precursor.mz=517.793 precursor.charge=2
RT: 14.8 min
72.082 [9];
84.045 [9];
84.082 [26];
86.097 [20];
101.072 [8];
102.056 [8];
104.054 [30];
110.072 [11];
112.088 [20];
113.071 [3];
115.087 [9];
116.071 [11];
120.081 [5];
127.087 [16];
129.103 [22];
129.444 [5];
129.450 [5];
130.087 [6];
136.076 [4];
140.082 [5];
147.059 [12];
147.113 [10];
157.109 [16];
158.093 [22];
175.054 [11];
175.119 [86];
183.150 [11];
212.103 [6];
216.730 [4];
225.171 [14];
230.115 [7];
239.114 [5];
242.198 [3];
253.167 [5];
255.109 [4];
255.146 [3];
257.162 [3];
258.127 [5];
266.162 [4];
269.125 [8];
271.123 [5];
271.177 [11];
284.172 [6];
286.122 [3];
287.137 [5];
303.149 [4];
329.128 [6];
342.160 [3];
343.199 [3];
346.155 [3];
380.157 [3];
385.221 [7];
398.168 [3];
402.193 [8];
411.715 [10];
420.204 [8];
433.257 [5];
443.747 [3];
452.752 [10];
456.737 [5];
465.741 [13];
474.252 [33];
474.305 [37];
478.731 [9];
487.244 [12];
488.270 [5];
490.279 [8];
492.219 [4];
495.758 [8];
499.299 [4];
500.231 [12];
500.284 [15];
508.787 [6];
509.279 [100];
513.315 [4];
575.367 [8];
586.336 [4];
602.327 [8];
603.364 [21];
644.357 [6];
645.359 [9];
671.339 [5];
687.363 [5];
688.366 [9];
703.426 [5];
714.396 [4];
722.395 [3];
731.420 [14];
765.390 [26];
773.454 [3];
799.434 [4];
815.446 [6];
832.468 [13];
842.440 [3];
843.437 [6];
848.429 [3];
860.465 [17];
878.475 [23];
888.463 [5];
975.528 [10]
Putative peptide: RIYGLQER
Conf.: 99%
Modifications: none | Chemical formula: C45H75N15O13 | Calculated mass: 1033.5669 Da | Bonds covered: 7 of 7 | Protein match: Small ribosomal subunit protein uS4 (rpsD, A0A0S4KTV4) | Order taken from the database: none
Fragment assignments: 84.045 = immonium E-H2O, 86.097 = immonium L/I, 101.072 = immonium Q, 102.056 = immonium E, 112.088 = immonium R-NH3, 136.076 = immonium Y, 157.109 = y(1)-H2O, 158.093 = y(1)-NH3, 175.119 = y(1), 242.198 = a(2), 253.167 = b(2)-NH3, 287.137 = y(2)-NH3, 433.257 = b(3), 490.279 = b(4), 508.787 = p-H2O²⁺, 509.279 = p-NH3²⁺, 575.367 = a(5), 586.336 = b(5)-NH3, 602.327 = y(5), 603.364 = b(5), 703.426 = a(6), 714.396 = b(6)-NH3, 731.420 = b(6), 765.390 = y(6), 832.468 = a(7), 843.437 = b(7)-NH3, 860.465 = b(7), 878.475 = y(7)

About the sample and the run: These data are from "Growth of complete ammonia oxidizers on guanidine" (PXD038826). Species of origin: Candidatus Nitrospira inopinata. The protein sample was treated with trypsin for digestion. Spectra from Q Exactive HF, fragmentation method HCD.